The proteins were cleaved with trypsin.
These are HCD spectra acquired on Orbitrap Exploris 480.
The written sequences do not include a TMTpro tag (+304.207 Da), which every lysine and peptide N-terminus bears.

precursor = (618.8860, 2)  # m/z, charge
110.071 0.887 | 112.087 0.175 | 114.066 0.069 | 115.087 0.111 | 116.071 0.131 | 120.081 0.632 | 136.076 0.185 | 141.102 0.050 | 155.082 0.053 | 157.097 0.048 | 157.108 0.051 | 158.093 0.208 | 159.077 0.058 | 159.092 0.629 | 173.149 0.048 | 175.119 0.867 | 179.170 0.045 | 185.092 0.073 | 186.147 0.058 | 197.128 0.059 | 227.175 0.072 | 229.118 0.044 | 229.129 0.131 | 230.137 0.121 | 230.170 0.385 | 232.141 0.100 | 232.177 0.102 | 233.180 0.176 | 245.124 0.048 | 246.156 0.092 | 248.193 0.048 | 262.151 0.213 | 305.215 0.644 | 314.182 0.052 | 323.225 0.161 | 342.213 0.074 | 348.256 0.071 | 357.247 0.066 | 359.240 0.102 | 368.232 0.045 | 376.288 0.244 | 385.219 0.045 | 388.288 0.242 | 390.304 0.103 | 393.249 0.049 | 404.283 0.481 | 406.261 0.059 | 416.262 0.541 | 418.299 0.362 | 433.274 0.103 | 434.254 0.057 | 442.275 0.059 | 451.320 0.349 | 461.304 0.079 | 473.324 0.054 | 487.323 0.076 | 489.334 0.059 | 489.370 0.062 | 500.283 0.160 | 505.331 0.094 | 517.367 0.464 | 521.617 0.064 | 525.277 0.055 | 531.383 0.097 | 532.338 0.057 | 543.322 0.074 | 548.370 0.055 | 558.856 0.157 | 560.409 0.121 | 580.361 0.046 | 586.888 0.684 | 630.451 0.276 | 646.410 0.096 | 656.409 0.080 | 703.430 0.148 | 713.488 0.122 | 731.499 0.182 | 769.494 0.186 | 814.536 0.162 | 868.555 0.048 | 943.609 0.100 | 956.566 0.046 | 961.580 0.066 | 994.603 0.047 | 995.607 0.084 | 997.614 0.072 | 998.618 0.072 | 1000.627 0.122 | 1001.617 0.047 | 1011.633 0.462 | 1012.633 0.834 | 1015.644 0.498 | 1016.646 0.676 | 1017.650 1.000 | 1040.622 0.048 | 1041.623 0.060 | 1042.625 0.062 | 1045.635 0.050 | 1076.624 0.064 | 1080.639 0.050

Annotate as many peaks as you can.
112.087 (immonium R-NH3); 157.108 (y1-H2O); 158.093 (y1-NH3); 175.119 (y1); 229.129 (y2-NH3); 246.156 (y2); 305.215 (whole tag); 342.213 (y3-NH3); 359.240 (y3); 376.288 (a1); 404.283 (b1); 442.275 (y4-CH4SO); 489.370 (a2); 517.367 (b2); 543.322 (y5-CH4SO); 586.888 (precursor-CH4SO^2); 630.451 (b3); 656.409 (y6-CH4SO); 713.488 (b4-H2O); 731.499 (b4); 769.494 (y7-CH4SO); 814.536 (b5-CH4SO)

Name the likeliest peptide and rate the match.
VLLTM[Oxidation]IAR (very strong, 99%)